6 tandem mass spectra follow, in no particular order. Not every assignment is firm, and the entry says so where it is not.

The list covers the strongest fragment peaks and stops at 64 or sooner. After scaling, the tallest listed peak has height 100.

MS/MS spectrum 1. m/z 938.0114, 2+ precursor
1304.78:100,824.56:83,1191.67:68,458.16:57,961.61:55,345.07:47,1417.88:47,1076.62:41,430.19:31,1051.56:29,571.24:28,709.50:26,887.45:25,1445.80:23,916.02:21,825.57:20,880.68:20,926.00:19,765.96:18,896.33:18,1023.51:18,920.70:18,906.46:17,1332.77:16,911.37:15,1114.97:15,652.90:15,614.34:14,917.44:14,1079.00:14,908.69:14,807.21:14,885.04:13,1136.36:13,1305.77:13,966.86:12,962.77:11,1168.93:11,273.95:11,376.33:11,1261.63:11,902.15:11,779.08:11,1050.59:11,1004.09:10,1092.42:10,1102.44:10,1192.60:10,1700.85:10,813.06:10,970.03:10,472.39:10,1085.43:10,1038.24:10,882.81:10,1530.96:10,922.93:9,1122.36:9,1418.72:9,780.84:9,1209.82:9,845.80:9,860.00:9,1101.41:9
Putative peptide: [Acetyl]-MGAGALAIC[Carbamidomethyl]QSK[TMT6plex]AAVR
Posterior probability: 65%
Next best: none
Observed mass: 1874.008 Da
Peak identities: y3 345.07, y9 1261.63, y10 1332.77, y11 1445.80, b5 430.19, b7 614.34, b9 887.45, b11 1102.44, b13^2 765.96, b15 1700.85, b11-17 1085.43

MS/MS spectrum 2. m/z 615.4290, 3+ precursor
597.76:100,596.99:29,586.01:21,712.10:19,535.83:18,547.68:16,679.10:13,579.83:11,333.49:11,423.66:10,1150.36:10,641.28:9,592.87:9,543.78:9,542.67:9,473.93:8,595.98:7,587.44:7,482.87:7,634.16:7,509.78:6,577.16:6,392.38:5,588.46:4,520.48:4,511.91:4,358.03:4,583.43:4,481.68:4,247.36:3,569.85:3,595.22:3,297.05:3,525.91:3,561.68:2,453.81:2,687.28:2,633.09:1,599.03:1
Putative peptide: unassigned
Observed mass: 1843.265 Da

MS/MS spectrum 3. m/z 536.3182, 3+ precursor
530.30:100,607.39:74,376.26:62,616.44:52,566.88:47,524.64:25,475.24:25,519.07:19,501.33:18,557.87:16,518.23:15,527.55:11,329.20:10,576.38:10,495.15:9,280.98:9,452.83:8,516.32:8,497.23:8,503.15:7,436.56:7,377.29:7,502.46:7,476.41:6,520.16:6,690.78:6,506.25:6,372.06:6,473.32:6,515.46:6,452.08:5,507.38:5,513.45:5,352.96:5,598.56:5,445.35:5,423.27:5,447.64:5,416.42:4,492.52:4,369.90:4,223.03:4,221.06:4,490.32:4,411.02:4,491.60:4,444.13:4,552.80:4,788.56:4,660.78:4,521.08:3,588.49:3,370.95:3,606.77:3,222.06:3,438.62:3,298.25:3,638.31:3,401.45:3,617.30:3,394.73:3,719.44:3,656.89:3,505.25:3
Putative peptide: [TMT6plex]-VATSSLDQTVK[TMT6plex]
Posterior probability: 95%
Next best: none
Elemental formula: C64[13C]8H125N15[15N]2O23
Precursor mass error: -1.0 ppm
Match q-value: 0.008
From protein: WD repeat-containing protein 18 (WDR18, Q9BV38)
Observed mass: 1605.933 Da
Peak identities: y1 376.26, y2 475.24, y3 576.38, b1 329.20, b3 501.33, b6 788.56, b9^2 566.88, b10^2 616.44, b9-18^2 557.87, b10-18^2 607.39, a3 473.32, parent-18^3 530.30, y1+i 377.29, y2+i 476.41, b3+i 502.46

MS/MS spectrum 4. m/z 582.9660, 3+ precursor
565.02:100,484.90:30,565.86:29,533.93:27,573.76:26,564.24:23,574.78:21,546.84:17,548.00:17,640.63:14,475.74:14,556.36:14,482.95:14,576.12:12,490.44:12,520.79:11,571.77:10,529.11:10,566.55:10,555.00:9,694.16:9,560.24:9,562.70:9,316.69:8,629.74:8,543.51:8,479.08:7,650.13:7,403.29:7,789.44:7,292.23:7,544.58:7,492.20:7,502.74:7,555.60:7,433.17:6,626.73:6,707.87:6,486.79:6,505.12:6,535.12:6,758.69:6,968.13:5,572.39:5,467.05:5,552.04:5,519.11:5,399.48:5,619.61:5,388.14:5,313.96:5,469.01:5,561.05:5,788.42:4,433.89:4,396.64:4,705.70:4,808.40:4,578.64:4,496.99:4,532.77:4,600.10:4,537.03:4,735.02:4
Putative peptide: not identified
Observed mass: 1745.876 Da

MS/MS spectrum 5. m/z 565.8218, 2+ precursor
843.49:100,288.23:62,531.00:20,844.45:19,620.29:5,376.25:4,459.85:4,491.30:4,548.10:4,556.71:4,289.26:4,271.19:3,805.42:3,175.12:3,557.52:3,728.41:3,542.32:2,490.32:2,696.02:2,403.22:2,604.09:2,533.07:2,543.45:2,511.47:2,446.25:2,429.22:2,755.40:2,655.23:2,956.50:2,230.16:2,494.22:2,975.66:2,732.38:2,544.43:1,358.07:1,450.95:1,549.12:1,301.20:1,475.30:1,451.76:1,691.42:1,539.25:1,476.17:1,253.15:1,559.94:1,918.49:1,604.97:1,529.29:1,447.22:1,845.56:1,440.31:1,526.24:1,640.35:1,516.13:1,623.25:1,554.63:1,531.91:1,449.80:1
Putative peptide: [TMT6plex]-AQLGEDIR
Posterior probability: 85%
Next best: none
Elemental formula: C45[13C]4H84N13[15N]O16
Precursor mass error: -0.3 ppm
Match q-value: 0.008
From protein: Protein TFG (TFG, Q92734)
Observed mass: 1129.629 Da
Peak identities: y1 175.12, y2 288.23, y3 403.22, b3 542.32, b5 728.41, b6 843.49, y2-17 271.19, b6+i 844.45

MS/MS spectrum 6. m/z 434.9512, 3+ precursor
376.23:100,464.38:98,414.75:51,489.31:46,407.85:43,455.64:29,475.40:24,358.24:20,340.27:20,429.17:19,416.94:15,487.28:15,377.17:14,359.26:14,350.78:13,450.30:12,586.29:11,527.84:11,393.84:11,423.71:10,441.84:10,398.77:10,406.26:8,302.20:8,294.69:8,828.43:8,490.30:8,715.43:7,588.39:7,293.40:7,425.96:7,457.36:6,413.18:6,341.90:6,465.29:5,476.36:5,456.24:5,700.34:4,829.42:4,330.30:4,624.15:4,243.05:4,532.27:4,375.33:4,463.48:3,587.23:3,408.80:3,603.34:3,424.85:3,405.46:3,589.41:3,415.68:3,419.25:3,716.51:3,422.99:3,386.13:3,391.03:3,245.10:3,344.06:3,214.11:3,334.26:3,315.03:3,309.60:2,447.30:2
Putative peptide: [TMT6plex]-ETQLIIK[TMT6plex]
Posterior probability: 60%
Next best: [TMT6plex]-ALTAEIVK[TMT6plex], 20%
The evidence is split between these peptides.
Observed mass: 1301.832 Da
Peak identities under the best match: y1 376.23, y2 489.31, y4 715.43, b3 588.39, b5^2 407.85, b6^2 464.38, b5-18^2 398.77, y4^2 or y1-18 358.24, parent-18^3 429.17, y1+i 377.17, y2+i 490.30, b3+i 589.41, y4+i 716.51

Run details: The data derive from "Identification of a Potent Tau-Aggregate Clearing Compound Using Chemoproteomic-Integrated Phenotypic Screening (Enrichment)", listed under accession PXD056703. Sample origin: Homo sapiens. Sample conditions: strain: SH-SY5Y; material: cell lysate; extract: streptavidin enrichment of probe-labelled proteins. The sample was digested using trypsin. Instrument used: Orbitrap Fusion Lumos. Fragmentation used: CID. Fragment masses are of low resolution, good to about 0.5 m/z.